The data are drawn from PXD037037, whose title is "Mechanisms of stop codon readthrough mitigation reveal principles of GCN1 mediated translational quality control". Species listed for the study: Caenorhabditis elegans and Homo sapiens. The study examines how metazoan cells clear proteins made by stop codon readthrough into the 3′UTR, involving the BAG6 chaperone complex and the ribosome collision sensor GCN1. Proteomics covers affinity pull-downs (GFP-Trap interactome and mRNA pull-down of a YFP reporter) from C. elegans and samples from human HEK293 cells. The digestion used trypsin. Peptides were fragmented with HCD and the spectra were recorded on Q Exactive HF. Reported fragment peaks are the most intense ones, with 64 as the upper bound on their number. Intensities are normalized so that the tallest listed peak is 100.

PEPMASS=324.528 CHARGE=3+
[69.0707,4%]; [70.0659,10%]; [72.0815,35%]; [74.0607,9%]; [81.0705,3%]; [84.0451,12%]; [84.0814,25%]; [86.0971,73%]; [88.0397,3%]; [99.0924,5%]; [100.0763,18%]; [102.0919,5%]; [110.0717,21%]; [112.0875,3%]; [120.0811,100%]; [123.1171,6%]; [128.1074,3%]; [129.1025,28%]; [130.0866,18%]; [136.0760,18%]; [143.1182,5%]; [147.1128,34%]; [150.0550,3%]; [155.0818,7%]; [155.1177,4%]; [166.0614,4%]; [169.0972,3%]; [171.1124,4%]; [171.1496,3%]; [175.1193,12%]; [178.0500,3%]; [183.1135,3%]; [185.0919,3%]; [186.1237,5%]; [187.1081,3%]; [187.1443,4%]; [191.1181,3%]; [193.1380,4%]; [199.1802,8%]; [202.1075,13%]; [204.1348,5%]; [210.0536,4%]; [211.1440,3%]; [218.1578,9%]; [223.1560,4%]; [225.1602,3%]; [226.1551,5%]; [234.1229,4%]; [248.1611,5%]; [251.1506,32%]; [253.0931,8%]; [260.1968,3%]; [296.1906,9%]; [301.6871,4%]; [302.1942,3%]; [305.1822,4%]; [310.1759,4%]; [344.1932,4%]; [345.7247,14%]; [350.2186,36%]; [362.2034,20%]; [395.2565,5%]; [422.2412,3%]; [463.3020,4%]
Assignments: 147.1128 -> y1; 74.0607 -> y1^2; 248.1611 -> y2; 305.1822 -> y3; 362.2034 -> y4; 251.1506 -> b2; 350.2186 -> b3; 463.3020 -> b4; 129.1025 -> y1-18; 130.0866 -> y1-17; 344.1932 -> y4-18; 223.1560 -> a2; 72.0815 -> immonium V; 84.0814 -> immonium K-17; 86.0971 -> immonium L/I; 110.0717 -> immonium H; 120.0811 -> immonium F
Ranking:
1. LHVIFGGTK | 99%
PTMs: none | Elemental formula: C46H74N12O11 | Theoretical neutral mass: 970.5600 Da | Bond coverage: 7 of 8 | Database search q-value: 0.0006 | Precursor neutral mass: 970.562 Da